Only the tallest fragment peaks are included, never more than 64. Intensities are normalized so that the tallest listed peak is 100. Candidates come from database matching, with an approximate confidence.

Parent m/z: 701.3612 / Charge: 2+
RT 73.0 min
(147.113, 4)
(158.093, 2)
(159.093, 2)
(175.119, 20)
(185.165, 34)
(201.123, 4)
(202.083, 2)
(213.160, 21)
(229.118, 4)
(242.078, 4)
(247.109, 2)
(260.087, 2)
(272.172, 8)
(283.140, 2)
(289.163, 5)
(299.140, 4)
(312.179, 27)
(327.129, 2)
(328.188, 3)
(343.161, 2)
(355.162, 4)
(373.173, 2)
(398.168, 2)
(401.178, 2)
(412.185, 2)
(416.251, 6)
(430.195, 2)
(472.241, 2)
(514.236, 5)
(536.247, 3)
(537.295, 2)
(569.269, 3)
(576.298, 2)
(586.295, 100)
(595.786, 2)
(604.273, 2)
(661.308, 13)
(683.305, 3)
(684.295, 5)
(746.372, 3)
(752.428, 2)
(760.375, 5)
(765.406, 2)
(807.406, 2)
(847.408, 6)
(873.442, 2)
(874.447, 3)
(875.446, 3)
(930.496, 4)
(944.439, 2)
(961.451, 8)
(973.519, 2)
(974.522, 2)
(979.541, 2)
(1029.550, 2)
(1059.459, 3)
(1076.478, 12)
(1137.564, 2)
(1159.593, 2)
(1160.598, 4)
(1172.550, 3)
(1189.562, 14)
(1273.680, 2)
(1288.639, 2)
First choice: IVLDNSVFSDHR (secure, 99%)
PTMs: none; Elemental formula: C61H96N18O20; Monoisotopic mass: 1400.7048 Da; Error: +2.2 ppm; Explained intensity: 46%; Bonds covered: 10 of 11; Measured neutral mass: 1400.708 Da; Order not fixed by the main ion series: S9-D10
Ions assigned: 185.165 a(2), 312.179 y(2), 213.160 b(2), 175.119 y(1), 1189.562 y(10), 661.308 y(5), 1076.478 y(9), 961.451 y(8), 847.408 y(7), 760.375 y(6), 514.236 y(4), 201.123 internal LD-CO, 229.118 internal LD, 328.188 internal VLD, 1059.459 y(9)-NH3, 343.161 internal LDN, 202.083 internal NS, 430.195 internal LDNS, 158.093 y(1)-NH3, 1288.639 y(11)

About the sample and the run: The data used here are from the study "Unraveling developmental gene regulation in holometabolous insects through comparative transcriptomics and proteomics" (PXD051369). Origin (species): Bombyx mori. Developmental time course of the silkworm Bombyx mori covering egg, larval, pupal and adult stages, profiled by paired proteomics and 3' RNA-seq from the same whole-animal samples. Five pooled replicates per timepoint were measured by label-free single-shot proteomics to characterise stage-specific protein dynamics and compare them with transcripts and with Drosophila melanogaster. The proteins had been digested by trypsin. Fragmentation: HCD; instrument: Orbitrap Exploris 480.